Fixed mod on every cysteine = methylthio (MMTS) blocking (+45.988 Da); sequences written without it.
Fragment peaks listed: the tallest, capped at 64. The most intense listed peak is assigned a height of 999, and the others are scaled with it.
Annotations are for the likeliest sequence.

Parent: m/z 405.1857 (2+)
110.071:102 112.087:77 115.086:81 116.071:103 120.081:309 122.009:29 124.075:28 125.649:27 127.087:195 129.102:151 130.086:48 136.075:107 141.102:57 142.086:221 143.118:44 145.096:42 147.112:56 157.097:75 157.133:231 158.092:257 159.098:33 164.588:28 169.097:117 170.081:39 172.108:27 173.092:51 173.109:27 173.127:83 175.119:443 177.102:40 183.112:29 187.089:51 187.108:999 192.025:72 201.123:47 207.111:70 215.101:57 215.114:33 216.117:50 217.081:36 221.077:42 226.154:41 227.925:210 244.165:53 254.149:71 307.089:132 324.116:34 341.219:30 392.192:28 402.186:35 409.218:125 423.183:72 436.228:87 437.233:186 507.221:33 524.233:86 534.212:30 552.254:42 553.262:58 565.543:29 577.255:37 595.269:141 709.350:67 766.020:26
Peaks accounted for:
mz,ion
112.09,imm R-NH3
158.09,y1-NH3
175.12,y1
187.11,a2
215.10,b2
307.09,y2-NH3
324.12,y2
423.18,y3
524.23,y4
577.26,y5-H2O
595.27,y5
Best hit: DVATVCR
Confidence: 0.98
Modifications: only the fixed ones | Chemical formula: C31H56N10O11S2 | Theoretical neutral mass: 808.3571 Da | Precursor error: -0.4 ppm | Explained intensity: 37% | Bond coverage: 5 of 6

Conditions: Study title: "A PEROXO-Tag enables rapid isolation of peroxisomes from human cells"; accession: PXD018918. Derived from Homo sapiens. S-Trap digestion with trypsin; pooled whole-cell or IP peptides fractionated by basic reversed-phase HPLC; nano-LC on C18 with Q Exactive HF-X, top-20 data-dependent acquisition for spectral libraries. Sample details: strain: HEK293T; material: whole-cell lysate; extract: none (whole-cell digest); pool: Control-PEROXO and HA-PEROXO cells combined, high pH fractionated. Digestion was done with trypsin. Run on Q Exactive HF-X.